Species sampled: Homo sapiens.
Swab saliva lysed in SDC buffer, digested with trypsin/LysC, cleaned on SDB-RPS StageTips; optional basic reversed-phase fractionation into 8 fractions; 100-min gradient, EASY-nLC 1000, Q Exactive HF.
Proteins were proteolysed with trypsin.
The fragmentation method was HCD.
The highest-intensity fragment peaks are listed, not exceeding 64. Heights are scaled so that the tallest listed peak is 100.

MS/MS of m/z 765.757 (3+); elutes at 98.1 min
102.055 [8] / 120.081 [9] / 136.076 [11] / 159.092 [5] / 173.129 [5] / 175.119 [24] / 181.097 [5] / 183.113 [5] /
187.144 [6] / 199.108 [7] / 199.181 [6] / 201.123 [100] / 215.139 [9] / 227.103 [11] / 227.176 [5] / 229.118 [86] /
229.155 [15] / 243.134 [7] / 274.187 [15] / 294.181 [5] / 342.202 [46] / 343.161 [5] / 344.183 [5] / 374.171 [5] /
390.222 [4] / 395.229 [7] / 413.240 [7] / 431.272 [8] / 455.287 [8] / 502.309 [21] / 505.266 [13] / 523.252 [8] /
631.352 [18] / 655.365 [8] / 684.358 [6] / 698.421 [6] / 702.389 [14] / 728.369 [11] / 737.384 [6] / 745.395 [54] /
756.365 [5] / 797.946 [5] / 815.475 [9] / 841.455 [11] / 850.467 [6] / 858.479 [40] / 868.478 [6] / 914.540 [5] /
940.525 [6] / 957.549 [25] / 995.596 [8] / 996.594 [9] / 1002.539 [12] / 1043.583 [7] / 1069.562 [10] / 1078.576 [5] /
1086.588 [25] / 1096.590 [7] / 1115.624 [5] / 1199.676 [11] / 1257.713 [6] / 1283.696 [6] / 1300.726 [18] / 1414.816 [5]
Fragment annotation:
| m/z | ion |
|---|---|
| 175.119 | y1 |
| 274.187 | y2 |
| 431.272 | y3 |
| 502.309 | y4 |
| 631.352 | y5 |
| 745.395 | y6 |
| 858.479 | y7 |
| 957.549 | y8 |
| 1086.588 | y9 |
| 1199.676 | y10 |
| 1300.726 | y11 |
| 229.118 | b2 |
| 342.202 | b3 |
| 455.287 | b4 |
| 684.358 | b6 |
| 1096.590 | b10 |
| 728.369 | y6-NH3 |
| 841.455 | y7-NH3 |
| 940.525 | y8-NH3 |
| 1069.562 | y9-NH3 |
| 1283.696 | y11-NH3 |
| 797.946 | y14-NH3^2 |
| 1078.576 | b10-H2O |
| 1002.539 | b18-H2O^2 |
| 201.123 | a2 |
| 181.097 | internal PT-H2O |
| 187.144 | internal TL-CO |
| 199.108 | internal PT |
| 199.181 | internal II-CO |
| 215.139 | internal TL |
| 227.176 | internal II |
| 243.134 | internal LE |
| 343.161 | internal LDN |
| 344.183 | internal TLE |
| 413.240 | internal PTLT |
| 655.365 | internal PTLTLE |
| 102.055 | immonium E |
Call: DIILDNPTLTLEVLNEAR(+0.98)VR (secure)
Modified residues: citrullination on R18
Calculated mass: 2294.2482 Da
Taxon: Homo sapiens
Precursor neutral mass: 2294.249 Da